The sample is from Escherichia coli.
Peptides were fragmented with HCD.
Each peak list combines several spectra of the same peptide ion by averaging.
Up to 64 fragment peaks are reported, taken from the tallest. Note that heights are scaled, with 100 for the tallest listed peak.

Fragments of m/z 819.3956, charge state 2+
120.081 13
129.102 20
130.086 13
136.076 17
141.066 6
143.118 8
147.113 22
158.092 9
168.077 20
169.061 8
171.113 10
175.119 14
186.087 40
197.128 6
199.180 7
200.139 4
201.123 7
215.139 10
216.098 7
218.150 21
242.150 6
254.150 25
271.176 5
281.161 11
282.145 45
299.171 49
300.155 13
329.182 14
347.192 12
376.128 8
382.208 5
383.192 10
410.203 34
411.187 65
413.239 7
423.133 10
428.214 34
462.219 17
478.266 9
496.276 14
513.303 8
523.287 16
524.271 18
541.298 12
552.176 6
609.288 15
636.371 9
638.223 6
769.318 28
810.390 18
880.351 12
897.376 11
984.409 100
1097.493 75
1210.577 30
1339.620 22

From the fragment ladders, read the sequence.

Precursor m/z 819.3956, charge 2+, neutral mass 1636.777 Da.

y ions: C-terminus first, starting mass water plus a proton (19.018):
y1 147.113: +128.095 = K
y2 218.150: +71.037 = A
y3 347.192: +129.042 = E
y4 462.219: +115.027 = D
y5 609.288: +147.069 = F
y 769.318: +160.030 = a gap that could be C + G
y 897.376: +128.058 = Q
y 984.409: +87.033 = S
y 1097.493: +113.084 = L/I
y 1210.577: +113.084 = L/I
y 1339.620: +129.043 = E
From: last y ion; to: whole peptide (MH+); difference: 298.16 = an unread stretch

b series | from N-terminus | start H+ (1.007):
b2 186.087: +185.080 = a gap that could be A + N, or G + Q
b3 299.171: +113.084 = L/I
b4 428.214: +129.043 = E
b5 541.298: +113.084 = L/I

These steps get as far as <gap 185.080>LELLSQ<gap 160.030>FDEAK, leaving the gaps open. Mass does not tell L from I, so L stands for either.

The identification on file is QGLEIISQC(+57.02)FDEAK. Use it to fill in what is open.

The gap of 185.080 is QG, calculated 185.080.
The gap of 160.030 is C(+57.02), calculated 160.031.
Total: 1636.777 Da calculated, 1636.777 Da from the precursor.

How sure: firm, 99%
Interpreted peaks:
120.081: imm. F
129.102: y1-H2O
130.086: y1-NH3
143.118: internal GL-CO
147.113: y1
158.092: a2
168.077: b2-H2O
169.061: b2-NH3
171.113: internal GL
186.087: b2
200.139: y2-H2O
201.123: y2-NH3
216.098: internal SQ
218.150: y2
271.176: a3
281.161: b3-H2O
282.145: b3-NH3
299.171: b3
300.155: internal GLE
329.182: y3-H2O
347.192: y3
376.128: internal SQC(+57.02)
410.203: b4-H2O
411.187: b4-NH3
413.239: internal GLEI
423.133: internal C(+57.02)FD
428.214: b4
462.219: y4
513.303: a5
523.287: b5-H2O
524.271: b5-NH3
541.298: b5
552.176: internal C(+57.02)FDE
609.288: y5
636.371: b6-H2O
769.318: y6
810.390: parent-H2O 2+
880.351: y7-NH3
897.376: y7
984.409: y8
1097.493: y9
1210.577: y10
1339.620: y11